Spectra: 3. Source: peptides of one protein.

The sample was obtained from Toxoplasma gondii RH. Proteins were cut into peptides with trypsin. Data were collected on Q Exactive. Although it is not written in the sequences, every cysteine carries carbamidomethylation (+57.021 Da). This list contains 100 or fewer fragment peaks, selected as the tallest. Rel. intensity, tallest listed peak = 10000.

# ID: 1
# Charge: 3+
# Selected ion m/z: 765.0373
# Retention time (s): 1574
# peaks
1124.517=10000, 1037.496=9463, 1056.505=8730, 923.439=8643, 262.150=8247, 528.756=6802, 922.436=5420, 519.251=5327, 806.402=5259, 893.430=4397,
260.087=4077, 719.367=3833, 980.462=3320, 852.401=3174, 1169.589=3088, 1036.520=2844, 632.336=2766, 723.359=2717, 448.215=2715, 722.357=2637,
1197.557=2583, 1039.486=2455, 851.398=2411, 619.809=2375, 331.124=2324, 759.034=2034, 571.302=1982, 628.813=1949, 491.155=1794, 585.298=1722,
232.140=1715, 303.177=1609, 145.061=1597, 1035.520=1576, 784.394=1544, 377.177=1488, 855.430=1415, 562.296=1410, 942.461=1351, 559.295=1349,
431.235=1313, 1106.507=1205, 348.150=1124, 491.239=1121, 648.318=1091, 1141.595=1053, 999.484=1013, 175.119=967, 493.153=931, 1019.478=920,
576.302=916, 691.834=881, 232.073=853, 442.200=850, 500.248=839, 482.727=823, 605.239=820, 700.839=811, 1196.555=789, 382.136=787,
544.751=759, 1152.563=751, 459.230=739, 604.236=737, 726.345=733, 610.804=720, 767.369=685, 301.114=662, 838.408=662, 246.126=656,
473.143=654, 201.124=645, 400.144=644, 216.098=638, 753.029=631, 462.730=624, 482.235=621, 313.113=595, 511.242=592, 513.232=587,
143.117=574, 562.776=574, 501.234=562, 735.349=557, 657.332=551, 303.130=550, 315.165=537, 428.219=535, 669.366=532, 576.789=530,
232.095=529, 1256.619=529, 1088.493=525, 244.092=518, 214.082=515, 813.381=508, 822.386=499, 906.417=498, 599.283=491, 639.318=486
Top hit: QSSRPLDASGGISGSSSSLAADSR, probability 99%
Ion assignments: SG internal = 145.061 | y1 = 175.119 | IS internal = 201.124 | SGS-H2O internal = 214.082 | b2 = 216.098 | SGS internal = 232.095 | y2 = 262.150 | b3 = 303.130 | SGGI internal = 315.165 | DASG internal = 331.124 | y3 = 377.177 | b8++ = 428.219 | a4 = 431.235 | b4-NH3 = 442.200 | y4 = 448.215 | b4 = 459.230 | b9-H2O++ = 462.730 | b10-H2O++ = 491.239 | b10++ = 500.248 | y5 = 519.251 | b11++ = 528.756 | b12-NH3++ = 576.789 | b12++ = 585.298 | b13-H2O++ = 619.809 | b13++ = 628.813 | y6 = 632.336 | b14-H2O++ = 648.318 | b6 = 669.366 | b15-H2O++ = 691.834 | b15++ = 700.839 | y7 = 719.367 | b16-H2O++ = 735.349 | precursor-H2O+++ = 759.034 | b7-NH3 = 767.369 | b7 = 784.394 | y8 = 806.402 | b18-H2O++ = 822.386 | b8-NH3 = 838.408 | b8 = 855.430 | y9 = 893.430 | b9 = 942.461 | y10 = 980.462 | b10 = 999.484 | y11-H2O = 1019.478 | b11-NH3 = 1039.486 | b11 = 1056.505 | y12-H2O = 1106.507 | y12 = 1124.517 | a12 = 1141.595 | b12-NH3 = 1152.563 | b12 = 1169.589 | b13 = 1256.619

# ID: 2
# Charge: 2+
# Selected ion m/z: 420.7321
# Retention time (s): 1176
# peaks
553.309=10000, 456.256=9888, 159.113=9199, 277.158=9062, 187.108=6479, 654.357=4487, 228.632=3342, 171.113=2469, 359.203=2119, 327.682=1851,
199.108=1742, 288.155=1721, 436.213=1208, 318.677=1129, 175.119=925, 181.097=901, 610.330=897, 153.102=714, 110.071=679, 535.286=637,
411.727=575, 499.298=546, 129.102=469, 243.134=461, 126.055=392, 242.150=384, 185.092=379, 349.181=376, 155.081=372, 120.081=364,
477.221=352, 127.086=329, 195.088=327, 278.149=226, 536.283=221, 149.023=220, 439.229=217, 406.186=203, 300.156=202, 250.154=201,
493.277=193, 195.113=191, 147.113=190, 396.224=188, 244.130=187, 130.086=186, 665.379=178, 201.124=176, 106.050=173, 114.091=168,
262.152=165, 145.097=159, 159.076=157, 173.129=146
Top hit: SVTPPPSR, probability 99%
Ion assignments: a2 = 159.113 | TP-CO internal = 171.113 | VT-CO internal = 173.129 | y1 = 175.119 | TP-H2O internal = 181.097 | PS internal = 185.092 | b2 = 187.108 | PP internal = 195.113 | TP internal = 199.108 | VT internal = 201.124 | y4++ = 228.632 | y2 = 262.152 | y5++ = 277.158 | b3 = 288.155 | y6-H2O++ = 318.677 | y6++ = 327.682 | y3 = 359.203 | precursor-H2O++ = 411.727 | y4-NH3 = 439.229 | y4 = 456.256 | y5-NH3 = 536.283 | y5 = 553.309 | y6 = 654.357

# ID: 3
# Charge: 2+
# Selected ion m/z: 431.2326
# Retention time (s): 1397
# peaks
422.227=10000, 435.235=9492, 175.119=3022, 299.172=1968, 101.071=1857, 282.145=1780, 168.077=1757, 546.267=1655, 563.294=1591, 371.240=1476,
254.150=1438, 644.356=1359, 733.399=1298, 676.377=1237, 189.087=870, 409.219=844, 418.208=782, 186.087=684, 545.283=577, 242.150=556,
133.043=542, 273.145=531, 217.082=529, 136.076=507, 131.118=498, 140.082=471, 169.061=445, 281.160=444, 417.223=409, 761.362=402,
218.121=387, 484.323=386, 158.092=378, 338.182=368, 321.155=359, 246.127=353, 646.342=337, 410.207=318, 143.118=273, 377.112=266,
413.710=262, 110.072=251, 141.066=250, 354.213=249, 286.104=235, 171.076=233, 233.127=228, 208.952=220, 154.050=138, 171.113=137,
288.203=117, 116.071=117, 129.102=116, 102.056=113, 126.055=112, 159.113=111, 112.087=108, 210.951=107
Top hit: QGLQPYR, probability 99%
Ion assignments: a1 = 101.071 | imm R-NH3 = 112.087 | imm Y = 136.076 | GL-CO internal = 143.118 | a2 = 158.092 | b2-H2O = 168.077 | b2-NH3 = 169.061 | GL internal = 171.113 | y1 = 175.119 | b2 = 186.087 | LQ internal = 242.150 | b3-H2O = 281.160 | b3-NH3 = 282.145 | b3 = 299.172 | y2-NH3 = 321.155 | y2 = 338.182 | b4-H2O = 409.219 | b4-NH3 = 410.207 | y3-H2O = 417.223 | y3-NH3 = 418.208 | precursor-H2O++ = 422.227 | y3 = 435.235 | y4-H2O = 545.283 | y4-NH3 = 546.267 | y4 = 563.294 | y5 = 676.377 | y6 = 733.399

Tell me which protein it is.
Putative transmembrane protein (BN1205_095330, B6K8J1).